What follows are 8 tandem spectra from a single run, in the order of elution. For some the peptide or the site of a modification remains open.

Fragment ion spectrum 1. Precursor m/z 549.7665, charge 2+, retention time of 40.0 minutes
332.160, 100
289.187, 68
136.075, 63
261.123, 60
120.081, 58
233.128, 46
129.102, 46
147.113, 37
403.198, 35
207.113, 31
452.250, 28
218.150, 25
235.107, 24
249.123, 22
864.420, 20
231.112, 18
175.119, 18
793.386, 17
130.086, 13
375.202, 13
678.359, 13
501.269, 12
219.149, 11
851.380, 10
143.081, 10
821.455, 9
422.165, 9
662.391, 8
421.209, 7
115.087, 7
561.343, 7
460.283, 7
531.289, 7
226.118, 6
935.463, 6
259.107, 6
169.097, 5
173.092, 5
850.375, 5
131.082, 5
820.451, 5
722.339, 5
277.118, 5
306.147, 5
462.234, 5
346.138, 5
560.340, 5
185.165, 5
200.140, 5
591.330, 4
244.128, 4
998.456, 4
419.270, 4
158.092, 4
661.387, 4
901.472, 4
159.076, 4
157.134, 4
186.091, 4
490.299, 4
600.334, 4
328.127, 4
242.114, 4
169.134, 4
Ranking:
1. YAAN[Deamidated]SMLATR, 95%
PTMs: deamidation on N4
Explained intensity: 25%
Protein: UDP-glucose 6-dehydrogenase (ugd, Q1LQG4)
Position in protein: 216-225
Taxon: Cupriavidus metallidurans
Labelled peaks:
  136.075 imm(Y)
  158.092 y1-NH3
  175.119 y1
  207.113 a2
  235.107 b2
  306.147 b3
  403.198 internal SMLA
  460.283 y4
  591.330 y5
  678.359 y6
  793.386 y7
  864.420 y8
  935.463 y9

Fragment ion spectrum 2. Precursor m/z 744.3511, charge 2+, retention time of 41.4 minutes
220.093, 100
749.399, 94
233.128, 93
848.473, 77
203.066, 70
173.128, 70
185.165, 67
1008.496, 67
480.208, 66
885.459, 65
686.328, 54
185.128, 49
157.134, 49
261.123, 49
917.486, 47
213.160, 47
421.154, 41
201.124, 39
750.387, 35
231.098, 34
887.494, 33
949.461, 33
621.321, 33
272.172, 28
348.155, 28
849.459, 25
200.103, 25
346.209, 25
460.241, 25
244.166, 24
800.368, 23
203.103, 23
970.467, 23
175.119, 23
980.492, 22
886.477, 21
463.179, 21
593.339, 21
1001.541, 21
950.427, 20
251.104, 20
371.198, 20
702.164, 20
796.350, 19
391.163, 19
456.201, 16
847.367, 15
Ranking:
1. LVEAAHQVC[Carbamidomethyl]PYSN, 85%
PTMs: carbamidomethylation on C9
Explained intensity: 37%
Protein: Organic hydroperoxide resistance protein OhrB, 0smC family (ohrB, Q1LH86)
Position in protein: 115-127
Taxon: Cupriavidus metallidurans
Cleavage: one end was not made by the enzyme
Labelled peaks:
  185.165 a2
  203.066 y2-NH3
  213.160 b2
  220.093 y2
  348.155 internal PYS
  421.154 internal C[Carbamidomethyl]PY
  463.179 y4-NH3
  480.208 y4
  749.399 b7
  848.473 b8
  1008.496 b9

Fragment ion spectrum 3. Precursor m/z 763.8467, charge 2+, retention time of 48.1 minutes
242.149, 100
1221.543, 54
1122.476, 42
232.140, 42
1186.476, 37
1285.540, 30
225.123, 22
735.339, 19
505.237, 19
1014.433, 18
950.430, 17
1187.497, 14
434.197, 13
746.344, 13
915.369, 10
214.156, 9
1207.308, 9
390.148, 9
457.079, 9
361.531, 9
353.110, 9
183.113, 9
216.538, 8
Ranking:
1. IQVGDSQFM[Oxidation]ASDGR, 90%
PTMs: oxidation on M9
Explained intensity: 81%
Protein: 3-demethylubiquinone-9 3-methyltransferase (ubiG, Q1LEU4)
Position in protein: 66-79
Taxon: Cupriavidus metallidurans
Cleavage: one end was not made by the enzyme
Labelled peaks:
  214.156 a2
  225.123 b2-NH3
  232.140 y2
  242.149 b2
  434.197 y4
  505.237 y5
  735.339 y7-CH4SO
  950.430 y9-CH4SO
  1014.433 y9
  1122.476 y11-CH4SO
  1186.476 y11
  1221.543 y12-CH4SO
  1285.540 y12

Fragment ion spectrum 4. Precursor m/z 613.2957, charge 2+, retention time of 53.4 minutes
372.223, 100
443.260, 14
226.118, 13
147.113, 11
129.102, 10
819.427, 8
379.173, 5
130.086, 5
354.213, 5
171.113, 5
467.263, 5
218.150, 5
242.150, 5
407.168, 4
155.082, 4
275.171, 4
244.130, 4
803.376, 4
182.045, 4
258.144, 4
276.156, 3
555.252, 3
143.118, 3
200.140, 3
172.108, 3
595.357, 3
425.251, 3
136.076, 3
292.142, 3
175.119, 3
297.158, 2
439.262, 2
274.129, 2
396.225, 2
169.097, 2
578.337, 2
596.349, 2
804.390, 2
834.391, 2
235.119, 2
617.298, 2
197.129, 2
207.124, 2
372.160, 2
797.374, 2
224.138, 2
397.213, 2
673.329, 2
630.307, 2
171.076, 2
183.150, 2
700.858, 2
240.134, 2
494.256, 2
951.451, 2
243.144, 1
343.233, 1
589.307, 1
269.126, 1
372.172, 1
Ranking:
1. N[Deamidated]GPHPLDAFEK, 75%
Labelled peaks:
  129.102 y1-H2O
  130.086 y1-NH3
  147.113 y1
  258.144 y2-H2O
  276.156 y2
  379.173 a4
  407.168 b4
  494.256 y4
  589.307 a6
  617.298 b6
  803.376 b8
  819.427 y7

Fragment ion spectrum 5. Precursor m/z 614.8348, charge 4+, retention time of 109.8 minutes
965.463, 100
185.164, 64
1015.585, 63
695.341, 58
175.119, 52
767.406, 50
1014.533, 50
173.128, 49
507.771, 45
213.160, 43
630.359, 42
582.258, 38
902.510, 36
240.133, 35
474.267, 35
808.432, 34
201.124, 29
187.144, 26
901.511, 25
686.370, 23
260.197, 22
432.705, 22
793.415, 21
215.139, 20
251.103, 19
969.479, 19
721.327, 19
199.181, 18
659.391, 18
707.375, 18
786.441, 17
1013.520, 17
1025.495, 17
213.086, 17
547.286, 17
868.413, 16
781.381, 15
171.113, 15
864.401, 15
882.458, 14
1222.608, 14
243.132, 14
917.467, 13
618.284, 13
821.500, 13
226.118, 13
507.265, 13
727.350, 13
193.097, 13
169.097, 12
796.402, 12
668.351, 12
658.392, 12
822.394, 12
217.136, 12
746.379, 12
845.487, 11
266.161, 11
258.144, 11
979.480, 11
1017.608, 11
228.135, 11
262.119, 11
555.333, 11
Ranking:
1. [Carbamidomethyl]-STQHALLISLIEKPSSGYDLAR, 40%
2. STQH[Carbamidomethyl]ALLISLIEKPSSGYDLAR, 30%
Same sequence; the site is what is uncertain.
Labelled peaks (first sequence):
  175.119 y1
  474.267 y4
  547.286 y10(2+)
  582.258 b5
  668.351 y12(2+)
  695.341 b6
  781.381 y7
  786.441 b14-NH3(2+)
  808.432 b7
  868.413 y8
  965.463 y9
  1222.608 y11

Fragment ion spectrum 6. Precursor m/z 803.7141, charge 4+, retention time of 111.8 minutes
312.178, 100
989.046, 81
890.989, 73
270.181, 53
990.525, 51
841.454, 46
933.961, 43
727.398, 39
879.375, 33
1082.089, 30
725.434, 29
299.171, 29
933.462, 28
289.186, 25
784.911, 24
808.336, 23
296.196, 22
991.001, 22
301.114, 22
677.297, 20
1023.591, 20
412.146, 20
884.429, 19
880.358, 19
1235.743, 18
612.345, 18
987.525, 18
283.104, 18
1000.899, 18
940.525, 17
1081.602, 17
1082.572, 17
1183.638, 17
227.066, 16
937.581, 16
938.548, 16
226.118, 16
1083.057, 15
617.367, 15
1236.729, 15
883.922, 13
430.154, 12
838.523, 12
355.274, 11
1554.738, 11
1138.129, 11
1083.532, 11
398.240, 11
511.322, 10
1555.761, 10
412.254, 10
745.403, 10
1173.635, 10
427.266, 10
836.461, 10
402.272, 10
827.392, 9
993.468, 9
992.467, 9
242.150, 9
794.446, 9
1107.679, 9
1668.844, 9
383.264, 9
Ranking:
1. IVGLQLGK[Carbamidomethyl]ALGQPVVIDNRPGAGGNIGASLAAK, 70%
Labelled peaks:
  226.118 internal PGA
  242.150 internal ALG
  270.181 b3
  289.186 y3
  296.196 internal PVV
  299.171 internal GLQ
  383.264 b4
  398.240 internal VGLQ
  402.272 y4
  412.254 internal GLQL
  427.266 internal LGK[Carbamidomethyl]A
  511.322 b5
  617.367 y7
  727.398 y16(2+)
  784.911 y17(2+)
  841.454 y18(2+)
  890.989 y19(2+)
  937.581 b9
  940.525 y20(2+)
  989.046 y21(2+)
  1081.602 y23(2+)
  1107.679 b11
  1138.129 y24(2+)
  1173.635 y25(2+)
  1183.638 y14
  1235.743 b12

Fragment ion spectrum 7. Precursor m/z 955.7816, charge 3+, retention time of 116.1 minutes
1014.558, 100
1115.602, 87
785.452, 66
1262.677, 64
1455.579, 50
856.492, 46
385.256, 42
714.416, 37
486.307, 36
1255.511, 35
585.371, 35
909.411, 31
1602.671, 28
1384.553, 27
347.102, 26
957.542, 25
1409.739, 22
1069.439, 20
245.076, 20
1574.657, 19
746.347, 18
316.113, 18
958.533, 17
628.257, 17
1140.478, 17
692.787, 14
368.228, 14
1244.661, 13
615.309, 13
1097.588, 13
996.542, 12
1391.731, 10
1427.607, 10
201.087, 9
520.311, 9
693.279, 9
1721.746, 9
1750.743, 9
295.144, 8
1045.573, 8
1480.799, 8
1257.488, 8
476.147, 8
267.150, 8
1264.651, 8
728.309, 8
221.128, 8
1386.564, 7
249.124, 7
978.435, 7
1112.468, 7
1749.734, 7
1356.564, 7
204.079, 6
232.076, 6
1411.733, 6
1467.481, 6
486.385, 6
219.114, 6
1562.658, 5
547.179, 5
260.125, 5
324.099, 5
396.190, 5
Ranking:
1. ITRDEMYC[Carbamidomethyl]ADEAFFTGTAAEVTPIR as its M+1 isotope, 99%
PTMs: carbamidomethylation on C8
Explained intensity: 89%
Protein: Branched-chain-amino-acid aminotransferase (ilvE, Q1LR47)
Position in protein: 241-265
Taxon: Cupriavidus metallidurans
Labelled peaks:
  201.087 internal EA
  204.079 internal C[Carbamidomethyl]A-CO
  219.114 internal AF
  221.128 internal FT-CO
  232.076 internal C[Carbamidomethyl]A
  245.076 internal DE
  249.124 internal FT
  260.125 internal TGT
  267.150 internal FF-CO
  295.144 internal FF
  316.113 internal ADE
  324.099 internal YC[Carbamidomethyl]
  347.102 internal C[Carbamidomethyl]AD
  368.228 y3-NH3
  385.256 y3
  396.190 internal FFT
  476.147 internal C[Carbamidomethyl]ADE
  486.307 y4
  585.371 y5
  615.309 b5
  628.257 b10(2+)
  692.787 b11(2+)
  714.416 y6
  728.309 b12(2+)
  746.347 b6
  785.452 y7
  856.492 y8
  909.411 b7
  957.542 y9
  996.542 y10-H2O
  1014.558 y10
  1069.439 b8
  1097.588 y11-H2O
  1115.602 y11
  1140.478 b9
  1244.661 y12-H2O
  1255.511 b10
  1262.677 y12
  1356.564 a11
  1384.553 b11
  1391.731 y13-H2O
  1409.739 y13
  1455.579 b12
  1480.799 y14
  1574.657 a13
  1602.671 b13
  1749.734 b14
  1750.743 b14 isotope

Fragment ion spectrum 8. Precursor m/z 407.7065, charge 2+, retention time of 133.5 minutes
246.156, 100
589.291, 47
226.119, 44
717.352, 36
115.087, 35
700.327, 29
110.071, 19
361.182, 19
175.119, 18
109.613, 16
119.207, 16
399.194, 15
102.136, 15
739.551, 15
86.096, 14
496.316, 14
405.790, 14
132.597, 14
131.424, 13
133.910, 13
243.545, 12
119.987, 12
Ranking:
1. PQIDDAR, 99%
PTMs: none
Explained intensity: 61%
Protein: Nucleoside-diphosphate-sugar epimerase (Rmet_1840, Q1LMA7)
Position in protein: 46-52
Taxon: Cupriavidus metallidurans
Cleavage: one end was not made by the enzyme
Labelled peaks:
  86.096 imm(L/I)
  175.119 y1
  226.119 b2
  246.156 y2
  361.182 y3
  399.194 parent-NH3(2+)
  589.291 y5
  700.327 y6-NH3
  717.352 y6

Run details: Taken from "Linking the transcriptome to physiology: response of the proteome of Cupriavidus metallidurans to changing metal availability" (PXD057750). The sample was sourced from Cupriavidus metallidurans CH34. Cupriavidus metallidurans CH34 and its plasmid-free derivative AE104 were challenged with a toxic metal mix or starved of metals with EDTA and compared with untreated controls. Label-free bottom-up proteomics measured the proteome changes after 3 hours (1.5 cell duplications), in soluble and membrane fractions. Conditions of this sample: medium: Tris-buffered mineral salt medium with sodium gluconate. Digestion of the proteins employed trypsin. Note that the data were acquired on Orbitrap Exploris 480 with HCD fragmentation.